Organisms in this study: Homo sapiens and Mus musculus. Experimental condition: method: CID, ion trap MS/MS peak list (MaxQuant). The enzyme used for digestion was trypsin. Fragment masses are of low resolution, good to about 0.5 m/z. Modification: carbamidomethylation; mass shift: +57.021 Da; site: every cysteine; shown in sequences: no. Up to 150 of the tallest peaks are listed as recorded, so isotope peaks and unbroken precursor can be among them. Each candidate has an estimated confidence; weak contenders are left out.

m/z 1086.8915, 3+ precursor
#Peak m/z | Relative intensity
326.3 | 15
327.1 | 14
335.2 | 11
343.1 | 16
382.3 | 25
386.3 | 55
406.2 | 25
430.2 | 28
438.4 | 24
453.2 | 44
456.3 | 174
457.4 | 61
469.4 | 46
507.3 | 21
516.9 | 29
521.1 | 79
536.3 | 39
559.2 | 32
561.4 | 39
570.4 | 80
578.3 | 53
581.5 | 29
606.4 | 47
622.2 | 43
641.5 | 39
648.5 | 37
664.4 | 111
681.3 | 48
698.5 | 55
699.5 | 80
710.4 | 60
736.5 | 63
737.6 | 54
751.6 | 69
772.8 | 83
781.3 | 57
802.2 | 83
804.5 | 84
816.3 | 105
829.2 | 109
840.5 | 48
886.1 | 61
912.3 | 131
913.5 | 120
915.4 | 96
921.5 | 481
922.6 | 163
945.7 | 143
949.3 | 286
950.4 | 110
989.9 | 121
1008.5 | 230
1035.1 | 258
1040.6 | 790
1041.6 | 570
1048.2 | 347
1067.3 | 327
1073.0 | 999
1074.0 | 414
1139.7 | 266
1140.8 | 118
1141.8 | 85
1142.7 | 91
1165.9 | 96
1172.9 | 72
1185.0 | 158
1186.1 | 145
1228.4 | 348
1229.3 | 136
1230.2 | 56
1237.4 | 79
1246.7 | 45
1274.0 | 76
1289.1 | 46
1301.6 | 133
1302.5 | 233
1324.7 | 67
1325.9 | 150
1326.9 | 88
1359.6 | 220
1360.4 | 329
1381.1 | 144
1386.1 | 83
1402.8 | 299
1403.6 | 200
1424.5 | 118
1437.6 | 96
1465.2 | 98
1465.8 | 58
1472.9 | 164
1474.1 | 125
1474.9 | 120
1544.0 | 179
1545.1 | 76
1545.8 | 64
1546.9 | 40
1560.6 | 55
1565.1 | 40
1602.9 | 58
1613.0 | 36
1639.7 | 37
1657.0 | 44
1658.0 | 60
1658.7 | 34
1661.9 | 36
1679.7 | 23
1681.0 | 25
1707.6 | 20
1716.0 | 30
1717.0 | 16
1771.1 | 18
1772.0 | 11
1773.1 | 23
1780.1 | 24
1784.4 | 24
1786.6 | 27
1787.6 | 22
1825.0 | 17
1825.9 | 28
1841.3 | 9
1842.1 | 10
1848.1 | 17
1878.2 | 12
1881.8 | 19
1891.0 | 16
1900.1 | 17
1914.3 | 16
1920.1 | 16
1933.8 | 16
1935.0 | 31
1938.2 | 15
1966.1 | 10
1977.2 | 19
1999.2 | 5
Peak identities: 438.4 is y(4)-H2O, 456.3 is y(4), 457.4 is y(4) 13C, 521.1 is y(9)²⁺, 570.4 is y(10)²⁺, 699.5 is y(6), 772.8 is y(13)²⁺, 802.2 is b(15)²⁺, 804.5 is b(7), 829.2 is y(14)²⁺, 949.3 is y(25)³⁺, 1035.1 is y(28)³⁺, 1040.6 is y(9), 1041.6 is y(9) 13C, 1048.2 is y(19)²⁺, 1139.7 is y(10), 1140.8 is y(10) 13C, 1185.0 is y(21)²⁺, 1228.4 is y(22)²⁺, 1301.6 is y(23)²⁺ or b(12)-NH3, 1325.9 is y(11), 1326.9 is y(11) 13C, 1359.6 is y(24)²⁺, 1472.9 is y(12), 1474.1 is y(12) 13C, 1544.0 is y(13), 1545.1 is y(13) 13C, 1602.9 is b(15), 1657.0 is y(14), 1716.0 is b(16), 1717.0 is b(16) 13C
ID: [+43.0058]-ISGIKDFSWSPGGNIIAFWVPEDKDIPAR
Estimated confidence: speculative, 30%
Also possible: other - fair, 70%
Measured neutral mass: 3257.653 Da